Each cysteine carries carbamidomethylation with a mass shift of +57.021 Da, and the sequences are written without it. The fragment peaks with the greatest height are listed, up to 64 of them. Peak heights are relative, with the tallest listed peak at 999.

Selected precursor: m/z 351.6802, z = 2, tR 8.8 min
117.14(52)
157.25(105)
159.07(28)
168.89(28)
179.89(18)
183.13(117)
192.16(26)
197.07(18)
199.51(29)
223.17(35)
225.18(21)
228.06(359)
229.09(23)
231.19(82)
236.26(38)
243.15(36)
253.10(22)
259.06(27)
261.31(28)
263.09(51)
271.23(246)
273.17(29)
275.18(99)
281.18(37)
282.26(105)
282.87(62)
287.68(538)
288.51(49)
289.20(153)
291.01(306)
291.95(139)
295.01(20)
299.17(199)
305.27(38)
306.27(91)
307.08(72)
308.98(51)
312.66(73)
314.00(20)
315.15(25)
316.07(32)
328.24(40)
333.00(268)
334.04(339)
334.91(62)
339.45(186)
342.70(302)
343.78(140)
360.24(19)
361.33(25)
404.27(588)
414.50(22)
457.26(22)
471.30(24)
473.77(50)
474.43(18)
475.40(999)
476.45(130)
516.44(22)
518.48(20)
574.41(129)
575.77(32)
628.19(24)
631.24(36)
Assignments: 289.20 y2 +NR | 404.27 y3 +N[Deamidated] | 475.40 y4 +A | 574.41 y5 +V | 287.68 y5 2+ | 228.06 b3 +AGV | 299.17 b4 +A | 157.25 y1-H2O | 281.18 b4-H2O | 271.23 y2-H2O or a4 | 342.70 precursor-H2O 2+ | 476.45 y4 13C
Hits:
- AGVAN[Deamidated]NR (prob. 90%)
- AGVANN[Deamidated]R (prob. 10%)
Too few site-determining ions to place the modification firmly.
Modifications: deamidation on N5
Formula: C27H47N11O11
Explained intensity: 54%
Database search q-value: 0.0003

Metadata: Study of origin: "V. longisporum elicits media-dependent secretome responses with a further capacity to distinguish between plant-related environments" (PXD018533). The biological material was derived from Verticillium longisporum. Protein cleavage by trypsin. Data were collected with CID fragmentation on LTQ Orbitrap Velos. MS2 resolution: low (0.5 m/z tolerance).